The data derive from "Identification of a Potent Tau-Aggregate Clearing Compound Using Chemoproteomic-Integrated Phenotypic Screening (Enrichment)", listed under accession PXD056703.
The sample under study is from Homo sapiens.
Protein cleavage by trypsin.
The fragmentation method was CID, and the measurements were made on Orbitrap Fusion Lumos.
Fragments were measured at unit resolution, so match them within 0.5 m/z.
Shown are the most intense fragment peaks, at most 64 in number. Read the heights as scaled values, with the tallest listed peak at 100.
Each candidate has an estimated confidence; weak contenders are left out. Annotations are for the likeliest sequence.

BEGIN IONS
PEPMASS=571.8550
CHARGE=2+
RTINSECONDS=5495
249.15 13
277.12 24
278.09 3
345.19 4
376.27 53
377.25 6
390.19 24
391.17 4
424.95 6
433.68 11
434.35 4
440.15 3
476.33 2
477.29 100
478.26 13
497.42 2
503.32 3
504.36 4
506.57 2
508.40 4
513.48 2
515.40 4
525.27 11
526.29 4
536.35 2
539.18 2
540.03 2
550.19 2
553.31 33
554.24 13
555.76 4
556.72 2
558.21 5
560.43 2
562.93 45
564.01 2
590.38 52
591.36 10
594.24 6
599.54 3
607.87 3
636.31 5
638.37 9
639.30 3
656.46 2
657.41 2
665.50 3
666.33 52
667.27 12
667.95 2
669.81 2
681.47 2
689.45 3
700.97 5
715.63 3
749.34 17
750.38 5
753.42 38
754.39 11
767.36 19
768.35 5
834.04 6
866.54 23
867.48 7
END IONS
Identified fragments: {"376.27": "y(1)", "477.29": "y(2)", "590.38": "y(3)", "753.42": "y(4)", "866.54": "y(5)", "433.68": "y(5)(2+)", "277.12": "b(2)", "390.19": "b(3)", "553.31": "b(4)", "666.33": "b(5)", "767.36": "b(6)", "749.34": "b(6)-H2O", "249.15": "a(2)", "525.27": "a(4)", "638.37": "a(5)", "562.93": "prec-H2O(2+)", "391.17": "b(3) M+1", "478.26": "y(2) M+1", "554.24": "b(4) M+1", "591.36": "y(3) M+1", "667.27": "b(5) M+1", "750.38": "b(6)-H2O M+1", "754.39": "y(4) M+1", "768.35": "b(6) M+1", "867.48": "y(5) M+1"}
Interpretation: IYLYLTK[+229.1629] (near certain, 99%)
Elemental formula: C54[13C]4H92N9[15N]O13
Calculated monoisotopic mass: 1141.6950 Da
Share of listed intensity explained: 82%
Bonds covered: 5 of 6
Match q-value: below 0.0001
Measured neutral mass: 1141.695 Da
Stretches of unproven order: I1-Y2